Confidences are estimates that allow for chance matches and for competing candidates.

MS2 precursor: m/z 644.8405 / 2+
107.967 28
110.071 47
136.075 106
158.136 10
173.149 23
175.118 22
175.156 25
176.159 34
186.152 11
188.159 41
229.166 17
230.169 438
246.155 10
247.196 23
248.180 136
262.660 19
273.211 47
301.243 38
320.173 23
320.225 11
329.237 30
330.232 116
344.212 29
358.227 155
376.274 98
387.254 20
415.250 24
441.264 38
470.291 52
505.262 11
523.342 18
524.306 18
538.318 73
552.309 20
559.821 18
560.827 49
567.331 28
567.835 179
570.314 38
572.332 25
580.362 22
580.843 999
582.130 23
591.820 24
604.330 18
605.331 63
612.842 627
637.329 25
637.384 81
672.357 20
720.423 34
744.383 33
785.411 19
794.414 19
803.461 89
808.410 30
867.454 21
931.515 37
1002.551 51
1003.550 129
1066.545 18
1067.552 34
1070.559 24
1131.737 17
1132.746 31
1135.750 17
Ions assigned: 376.27 (y(1)), 523.34 (y(2)), 580.36 (y(3)), 637.38 (y(4)), 358.23 (b(1)), 505.26 (b(2)), 720.42 (y(5)-CH4SO), 867.45 (y(6)-CH4SO), 441.26 (b(2)-CH4SO), 330.23 (a(1)), 612.84 (p-CH4SO++), 230.17 (whole tag)
Best candidate: (tmt)-QM(ox)M(ox)GGFK(tmt), probability 90%
Mods: a TMT 6/10/11-plex tag on the N-terminus, oxidation on M2, oxidation on M3 and a TMT 6/10/11-plex tag on K7; Elemental formula: C50[13C]8H95N11[15N]2O15S2; Calculated monoisotopic mass: 1287.6721 Da; Error: -4.4 ppm; Backbone bonds with an ion: 6 of 6; Protein match: Protein kinase C and casein kinase substrate in neurons protein 2 (Pacsin2, Q9WVE8); Position in protein: 123-129; Taxon: Mus musculus

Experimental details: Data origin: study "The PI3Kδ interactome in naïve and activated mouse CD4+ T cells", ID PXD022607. This sample is of Mus musculus origin. Recorded for this sample: material: CD4+ T cell blasts; extract: streptavidin affinity purification; mixed: p110δ-AviTag vs control pull-down, unstimulated vs TCR-stimulated. Digested with trypsin. Instrument = Q Exactive Plus; fragmentation = HCD.